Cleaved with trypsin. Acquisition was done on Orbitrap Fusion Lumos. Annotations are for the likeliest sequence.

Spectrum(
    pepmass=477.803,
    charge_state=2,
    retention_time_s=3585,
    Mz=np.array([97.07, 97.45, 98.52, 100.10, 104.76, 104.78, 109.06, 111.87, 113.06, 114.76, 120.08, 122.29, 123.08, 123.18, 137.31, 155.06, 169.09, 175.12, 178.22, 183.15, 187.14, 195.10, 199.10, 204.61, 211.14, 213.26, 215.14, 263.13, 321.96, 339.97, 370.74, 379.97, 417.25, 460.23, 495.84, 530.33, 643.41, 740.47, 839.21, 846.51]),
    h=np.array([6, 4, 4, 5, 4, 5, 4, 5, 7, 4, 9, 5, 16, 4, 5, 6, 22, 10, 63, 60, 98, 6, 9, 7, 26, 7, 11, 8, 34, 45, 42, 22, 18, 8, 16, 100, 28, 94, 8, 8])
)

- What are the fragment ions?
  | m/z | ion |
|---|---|
| 175.12 | y1 |
| 183.15 | int IP-CO |
| 187.14 | a2 |
| 211.14 | int IP |
| 215.14 | b2 |
| 370.74 | y6^2+ |
| 417.25 | y3 |
| 530.33 | y4 |
| 643.41 | y5 |
| 740.47 | y6 |

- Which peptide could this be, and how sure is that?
  1. TIPILIER (0.99)

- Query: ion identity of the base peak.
  For m/z 530.33, the assignment is y4: the last 4 residues (LIER), charge 1+.

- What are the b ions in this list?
  b2.

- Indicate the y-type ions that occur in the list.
  y1, y3, y4, y5 and y6.

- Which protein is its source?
  Importin-7, putative (PBANKA_0803600, A0A509AHZ1), residues 583 to 590.